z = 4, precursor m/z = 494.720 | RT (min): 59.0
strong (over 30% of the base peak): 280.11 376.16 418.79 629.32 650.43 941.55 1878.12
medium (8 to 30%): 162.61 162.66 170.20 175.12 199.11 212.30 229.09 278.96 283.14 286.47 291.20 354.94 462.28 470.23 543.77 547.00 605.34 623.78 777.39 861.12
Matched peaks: 629.32 [y5]; 470.23 [y7^2 +YF]; 543.77 [y8^2 +F]; 623.78 [y9^2 +C(cam)]; 229.09 [b2 +NN]; 376.16 [b3 +F]
Leading candidate: NNFQPEC(cam)FYFGC(cam)HKK, probability 90%
Calculated mass: 1974.8505 Da | Bond coverage: 6 of 14 | Residues the ladder does not order: Q4-E6, Y9-F10, G11-K15

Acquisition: Species: Carassius carassius. Proteins were digested with trypsin. Data were collected on Q Exactive.